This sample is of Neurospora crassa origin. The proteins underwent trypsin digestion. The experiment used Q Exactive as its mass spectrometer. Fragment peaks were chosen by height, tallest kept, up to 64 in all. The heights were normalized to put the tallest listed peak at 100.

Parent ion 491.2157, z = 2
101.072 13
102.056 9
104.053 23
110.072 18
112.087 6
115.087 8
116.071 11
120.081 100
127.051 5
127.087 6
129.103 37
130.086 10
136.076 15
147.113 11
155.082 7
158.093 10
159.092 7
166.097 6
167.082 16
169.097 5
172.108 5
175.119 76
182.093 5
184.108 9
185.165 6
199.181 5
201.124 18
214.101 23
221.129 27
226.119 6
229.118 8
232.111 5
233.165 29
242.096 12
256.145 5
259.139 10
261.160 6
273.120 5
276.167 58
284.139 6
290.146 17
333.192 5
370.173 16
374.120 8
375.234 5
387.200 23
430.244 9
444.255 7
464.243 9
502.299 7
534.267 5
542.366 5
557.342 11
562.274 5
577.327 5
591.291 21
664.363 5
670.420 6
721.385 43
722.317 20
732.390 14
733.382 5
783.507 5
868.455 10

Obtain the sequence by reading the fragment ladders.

The uncharged mass of the precursor at m/z 491.2157 (2+) is 980.417 Da.

y-ion series, C-terminus onward, starting at 19.018 (water plus a proton):
y1 175.119: +156.101 = R
y2 290.146: +115.027 = D
y3 387.200: +97.054 = P
y4 534.267: +147.067 = F
y5 591.291: +57.024 = G
Subtracting the last y ion from MH+: 390.13 = a gap (residues unknown)

These singly charged ions give only part of the sequence: [gap 390.13]GFPDR.

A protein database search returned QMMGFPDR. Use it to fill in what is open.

Gap 390.13 -> QMM (390.140)
The whole peptide comes to 980.421 Da, against 980.417 measured.

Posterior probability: 0.99
Peak identities: 101.072 [a_1] | 104.053 [imm. M] | 112.087 [imm. R-NH3] | 120.081 [imm. F] | 158.093 [y_1-NH3] | 175.119 [y_1] | 232.111 [a_2] | 242.096 [b_2-H2O] | 273.120 [y_2-NH3] | 290.146 [y_2] | 370.173 [y_3-NH3] | 374.120 [b_3-NH3] | 387.200 [y_3] | 534.267 [y_4] | 591.291 [y_5]